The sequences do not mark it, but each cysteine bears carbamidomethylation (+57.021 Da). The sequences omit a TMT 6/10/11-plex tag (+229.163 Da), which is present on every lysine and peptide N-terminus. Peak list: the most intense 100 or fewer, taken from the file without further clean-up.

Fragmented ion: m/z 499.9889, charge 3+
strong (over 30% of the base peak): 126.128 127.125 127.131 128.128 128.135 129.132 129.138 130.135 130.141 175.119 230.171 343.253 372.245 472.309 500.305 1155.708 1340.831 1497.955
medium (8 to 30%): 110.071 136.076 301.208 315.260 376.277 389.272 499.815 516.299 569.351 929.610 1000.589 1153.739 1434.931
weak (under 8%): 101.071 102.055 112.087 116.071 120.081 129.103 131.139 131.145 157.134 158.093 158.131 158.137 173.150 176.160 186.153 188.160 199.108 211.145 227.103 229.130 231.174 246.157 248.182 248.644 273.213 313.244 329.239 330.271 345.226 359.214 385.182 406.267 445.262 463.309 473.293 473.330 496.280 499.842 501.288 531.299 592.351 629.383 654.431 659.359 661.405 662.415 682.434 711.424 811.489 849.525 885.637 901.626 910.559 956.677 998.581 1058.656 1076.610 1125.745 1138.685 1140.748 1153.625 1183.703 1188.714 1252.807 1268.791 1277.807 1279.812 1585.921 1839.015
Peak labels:
- y1, 175.12
- y2, 246.16
- y3, 345.23
- y6, 929.61
- y7, 1058.66
- y8, 1155.71
- b1, 343.25
- b3, 569.35
- b4, 682.43
- b6, 1153.74
- b7, 1252.81
- y1-NH3, 158.09
- y2-NH3, 229.13
- y8-NH3, 1138.69
- a1, 315.26
- a6, 1125.75
- p, 1497.96
- int(PELNK), 811.49
- int(PELNKV), 910.56
- imm E, 102.06
- imm R-NH3, 112.09
- whole tag, 230.17
- reporter, 126.13
- reporter, 127.13
- reporter, 127.13
- reporter, 128.13
- reporter, 128.14
- reporter, 129.13
- reporter, 129.14
- reporter, 130.14
- reporter, 130.14
- reporter, 131.14
- reporter, 131.15
- whole tag iso1, 231.17
Proposed peptide: IPELNKVAR [near certain, 99%]
PTMs: only the fixed ones; Molecular formula: C62[13C]8H122N16[15N]2O17; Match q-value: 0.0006; From protein: Transferrin receptor protein 1 (TFRC, P02786); Order taken from the database: N5-K6

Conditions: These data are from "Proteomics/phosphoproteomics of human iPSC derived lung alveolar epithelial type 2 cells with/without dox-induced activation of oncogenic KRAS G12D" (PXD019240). The origin of the sample is Homo sapiens. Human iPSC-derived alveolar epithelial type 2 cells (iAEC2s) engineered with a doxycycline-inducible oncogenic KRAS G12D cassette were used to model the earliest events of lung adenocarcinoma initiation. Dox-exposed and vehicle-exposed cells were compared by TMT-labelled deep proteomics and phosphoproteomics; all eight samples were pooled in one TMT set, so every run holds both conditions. The sample: strain: iPSC line with NKX2-1 GFP and SFTPC tdTomato reporters; material: iPSC-derived alveolar epithelial type 2 cells; genotype: doxycycline-inducible KRAS G12D in AAVS1; extract: whole proteome; tmt mix: doxycycline vs vehicle. Proteolysis: trypsin. Tandem mass spectra were obtained on Q Exactive HF-X. Where isotope peaks gave a fragment's charge, it was converted to its singly charged m/z.